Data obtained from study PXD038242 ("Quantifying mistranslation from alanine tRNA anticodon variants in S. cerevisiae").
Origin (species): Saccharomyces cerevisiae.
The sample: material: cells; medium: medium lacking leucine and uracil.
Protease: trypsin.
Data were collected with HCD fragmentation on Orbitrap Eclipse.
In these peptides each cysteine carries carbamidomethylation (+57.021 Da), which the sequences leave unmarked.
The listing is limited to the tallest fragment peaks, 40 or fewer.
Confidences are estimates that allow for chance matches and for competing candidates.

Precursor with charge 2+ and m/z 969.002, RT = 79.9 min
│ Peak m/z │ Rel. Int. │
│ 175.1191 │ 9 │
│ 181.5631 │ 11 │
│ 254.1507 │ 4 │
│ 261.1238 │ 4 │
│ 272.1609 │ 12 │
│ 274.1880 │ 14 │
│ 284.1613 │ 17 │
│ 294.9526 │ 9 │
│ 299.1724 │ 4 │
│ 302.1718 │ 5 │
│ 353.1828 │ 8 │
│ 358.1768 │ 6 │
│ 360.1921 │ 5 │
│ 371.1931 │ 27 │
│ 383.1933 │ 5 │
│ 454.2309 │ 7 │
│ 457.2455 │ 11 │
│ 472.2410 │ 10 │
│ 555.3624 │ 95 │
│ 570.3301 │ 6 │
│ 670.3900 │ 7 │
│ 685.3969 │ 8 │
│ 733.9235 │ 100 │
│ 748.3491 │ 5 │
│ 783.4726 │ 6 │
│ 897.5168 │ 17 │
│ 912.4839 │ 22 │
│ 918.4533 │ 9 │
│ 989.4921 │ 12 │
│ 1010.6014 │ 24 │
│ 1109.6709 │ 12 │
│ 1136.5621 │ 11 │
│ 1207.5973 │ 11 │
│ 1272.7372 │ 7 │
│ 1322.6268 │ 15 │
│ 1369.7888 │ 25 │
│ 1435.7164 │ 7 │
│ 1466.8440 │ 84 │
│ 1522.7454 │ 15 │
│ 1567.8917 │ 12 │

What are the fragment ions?
y1+ 175.1191, y2+ 274.1880, b3-H2O+ 284.1613, b3+ 302.1718, y6+ 748.3491, y7+ 918.4533, y8+ 989.4921, y9+ 1136.5621, y10+ 1207.5973, y11+ 1322.6268, y12+ 1435.7164, y13+ 1522.7454

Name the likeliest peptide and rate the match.
#1 STLLSLDAFAK[Acetyl]TEEDVR [0.99]

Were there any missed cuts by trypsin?
The peptide contains none.

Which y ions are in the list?
y1, y2, y6, y7, y8, y9, y10, y11, y12 and y13.